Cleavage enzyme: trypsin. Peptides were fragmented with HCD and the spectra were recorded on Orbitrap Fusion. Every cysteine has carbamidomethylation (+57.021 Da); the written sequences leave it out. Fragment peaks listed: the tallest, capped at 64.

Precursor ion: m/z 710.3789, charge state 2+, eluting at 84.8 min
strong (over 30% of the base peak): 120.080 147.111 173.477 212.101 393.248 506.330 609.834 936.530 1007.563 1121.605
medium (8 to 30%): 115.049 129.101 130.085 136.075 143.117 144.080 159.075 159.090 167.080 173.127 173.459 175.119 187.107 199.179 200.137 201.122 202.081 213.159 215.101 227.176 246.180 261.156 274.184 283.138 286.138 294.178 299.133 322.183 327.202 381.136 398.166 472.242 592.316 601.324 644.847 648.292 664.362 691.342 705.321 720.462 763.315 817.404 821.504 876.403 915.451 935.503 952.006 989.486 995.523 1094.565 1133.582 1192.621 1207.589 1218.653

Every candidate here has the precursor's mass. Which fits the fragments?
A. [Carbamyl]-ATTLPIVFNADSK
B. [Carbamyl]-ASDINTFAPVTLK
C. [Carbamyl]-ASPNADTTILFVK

C, namely [Carbamyl]-ASPNADTTILFVK. Count of matched b and y ions: 2 for A, 5 for B and 14 for C.

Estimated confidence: fairly high
Ion assignments: 147.111 [y1], 246.180 [y2], 393.248 [y3], 506.330 [y4], 720.462 [y6], 821.504 [y7], 936.530 [y8], 1007.563 [y9], 1121.605 [y10], 1218.653 [y11], 609.834 [y11²⁺], 115.049 [b1], 202.081 [b2], 299.133 [b3], 129.101 [y1-H2O], 130.085 [y1-NH3], 601.324 [y11-NH3²⁺], 644.847 [y12-NH3²⁺], 212.101 [internal PN], 261.156 [internal LF], 283.138 [internal PNA], 398.166 [internal PNAD], 120.080 [Imm-F]